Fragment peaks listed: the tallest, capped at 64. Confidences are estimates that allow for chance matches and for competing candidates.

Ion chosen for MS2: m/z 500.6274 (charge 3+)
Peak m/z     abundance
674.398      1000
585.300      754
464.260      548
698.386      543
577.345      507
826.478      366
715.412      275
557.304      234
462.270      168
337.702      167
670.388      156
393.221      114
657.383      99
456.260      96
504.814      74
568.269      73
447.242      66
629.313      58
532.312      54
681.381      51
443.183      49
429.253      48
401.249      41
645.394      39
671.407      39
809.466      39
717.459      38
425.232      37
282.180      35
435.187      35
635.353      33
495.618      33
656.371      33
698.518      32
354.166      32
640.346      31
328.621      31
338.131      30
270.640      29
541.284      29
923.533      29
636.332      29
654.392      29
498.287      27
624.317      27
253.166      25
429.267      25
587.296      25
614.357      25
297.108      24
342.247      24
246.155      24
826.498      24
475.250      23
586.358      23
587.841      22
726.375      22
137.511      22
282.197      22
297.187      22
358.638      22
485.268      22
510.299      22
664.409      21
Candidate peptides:
- (+57.02)-LREELKPIAFAR, likely, 70%
- other, unlikely, 30%
Peak identities: 246.155 (y2); 393.221 (y3); 464.260 (y4); 577.345 (y5); 674.398 (y6); 337.702 (y6²⁺); 456.260 (b3); 585.300 (b4); 698.386 (b5); 826.478 (b6); 923.533 (b7); 462.270 (b7²⁺); 447.242 (y4-NH3); 657.383 (y6-NH3); 656.371 (y11-H2O²⁺); 568.269 (b4-NH3); 510.299 (b8-NH3²⁺); 557.304 (a4); 670.388 (a5); 282.180 (internal-PIA)

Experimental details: The biological material was derived from Homo sapiens. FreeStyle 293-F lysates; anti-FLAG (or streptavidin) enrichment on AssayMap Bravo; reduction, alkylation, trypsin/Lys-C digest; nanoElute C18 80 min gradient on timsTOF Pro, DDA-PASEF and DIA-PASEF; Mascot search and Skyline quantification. The sample: strain: FreeStyle 293-F; material: cells; treatment: biotinylated GCGR agonist; dose: 1 µM; time: 10 min. The peptides come from proteins digested with trypsin.